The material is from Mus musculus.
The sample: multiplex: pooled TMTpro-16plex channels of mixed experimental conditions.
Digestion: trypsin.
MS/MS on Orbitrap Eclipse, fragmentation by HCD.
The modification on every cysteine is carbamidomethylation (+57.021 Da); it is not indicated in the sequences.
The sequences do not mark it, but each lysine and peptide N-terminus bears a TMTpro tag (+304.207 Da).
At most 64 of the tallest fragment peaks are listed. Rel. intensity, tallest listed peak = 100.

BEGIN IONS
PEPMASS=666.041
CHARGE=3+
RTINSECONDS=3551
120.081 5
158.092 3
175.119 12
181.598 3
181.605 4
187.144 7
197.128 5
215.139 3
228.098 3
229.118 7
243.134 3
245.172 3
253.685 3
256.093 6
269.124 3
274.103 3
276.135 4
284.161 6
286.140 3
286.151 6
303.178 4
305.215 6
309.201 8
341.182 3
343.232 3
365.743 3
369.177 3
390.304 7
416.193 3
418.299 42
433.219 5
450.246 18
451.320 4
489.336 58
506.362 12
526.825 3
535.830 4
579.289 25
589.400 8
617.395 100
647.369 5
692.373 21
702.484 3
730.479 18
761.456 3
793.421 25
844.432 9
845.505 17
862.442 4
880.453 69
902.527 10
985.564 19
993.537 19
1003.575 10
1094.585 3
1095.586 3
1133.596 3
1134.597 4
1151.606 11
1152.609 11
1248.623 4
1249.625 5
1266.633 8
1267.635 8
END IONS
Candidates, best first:
- LAQIDGTLSTIEFQR: very strong, 99%
Molecular formula: C82[13C]7H147N21[15N]2O28; Monoisotopic mass: 1995.0961 Da; Intensity explained: 87%; Bond coverage: 14 of 14; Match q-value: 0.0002; From protein: Charged multivesicular body protein 4b (Chmp4b, Q9D8B3); Residues: 79-93; Neutral mass: 1995.101 Da; Specificity: one end was not made by the enzyme; Order not shown by the fragments: none
Fragment ions: [(175.119, "y1 +R"), (303.178, "y2 +Q"), (450.246, "y3 +F"), (579.289, "y4 +E"), (692.373, "y5 +I"), (793.421, "y6 +T"), (880.453, "y7 +S"), (993.537, "y8 +L"), (1094.585, "y9 +T"), (1151.606, "y10 +G"), (1266.633, "y11 +D"), (418.299, "b1 +L"), (489.336, "b2 +A"), (617.395, "b3 +Q"), (730.479, "b4 +I"), (845.505, "b5 +D"), (902.527, "b6 +G"), (1003.575, "b7 +T"), (158.092, "y1-NH3"), (286.151, "y2-NH3"), (433.219, "y3-NH3"), (862.442, "y7-H2O"), (1133.596, "y10-H2O"), (1248.623, "y11-H2O"), (985.564, "b7-H2O"), (390.304, "a1"), (589.400, "a3"), (702.484, "a4"), (187.144, "internal-TL-CO"), (197.128, "internal-TL-H2O"), (215.139, "internal-TL"), (229.118, "internal-ID"), (243.134, "internal-IE"), (256.093, "internal-DGT-H2O"), (274.103, "internal-DGT"), (276.135, "internal-FQ"), (286.140, "internal-IDG"), (120.081, "imm. F"), (305.215, "cleaved tag"), (1095.586, "y9 M+1"), (1134.597, "y10-H2O M+1"), (1152.609, "y10 M+1"), (1249.625, "y11-H2O M+1"), (1267.635, "y11 M+1")]